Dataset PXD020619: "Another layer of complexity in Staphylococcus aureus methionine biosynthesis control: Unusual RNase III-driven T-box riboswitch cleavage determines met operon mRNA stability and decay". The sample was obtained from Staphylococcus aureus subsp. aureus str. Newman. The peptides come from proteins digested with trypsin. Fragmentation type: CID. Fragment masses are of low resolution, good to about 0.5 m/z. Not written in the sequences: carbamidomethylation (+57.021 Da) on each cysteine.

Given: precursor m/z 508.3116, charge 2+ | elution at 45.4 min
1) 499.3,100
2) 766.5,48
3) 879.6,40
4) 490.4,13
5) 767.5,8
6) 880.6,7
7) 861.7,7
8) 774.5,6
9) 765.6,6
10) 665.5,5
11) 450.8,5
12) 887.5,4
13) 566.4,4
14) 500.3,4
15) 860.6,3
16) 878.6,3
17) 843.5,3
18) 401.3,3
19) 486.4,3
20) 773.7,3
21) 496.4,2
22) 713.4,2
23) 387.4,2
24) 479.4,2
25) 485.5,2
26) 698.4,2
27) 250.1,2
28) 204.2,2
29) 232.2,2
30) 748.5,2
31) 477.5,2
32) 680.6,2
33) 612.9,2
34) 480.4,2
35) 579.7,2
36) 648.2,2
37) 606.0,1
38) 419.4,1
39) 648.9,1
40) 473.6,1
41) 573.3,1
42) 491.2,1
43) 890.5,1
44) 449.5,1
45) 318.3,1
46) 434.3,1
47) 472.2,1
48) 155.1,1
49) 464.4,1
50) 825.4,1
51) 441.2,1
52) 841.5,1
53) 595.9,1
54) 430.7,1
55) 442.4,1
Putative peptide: K[+8.0142]ITVFTYK[+8.0142] 99%
Modified residues: a heavy SILAC label on K1 and a heavy SILAC label on K8; Calculated mass: 1014.6085 Da; Precursor mass error: +0.2 ppm; Matched intensity: 68%; Bonds covered: 5 of 7; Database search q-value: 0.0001; Taxon: Staphylococcus aureus
Fragment matches:
mz,ion
250.1,b2
401.3,y3-18
499.3,prec-18(2+)
566.4,y4
665.5,y5
698.4,b6
766.5,y6
767.5,y6 M+1
843.5,b7-18
879.6,y7
880.6,y7 M+1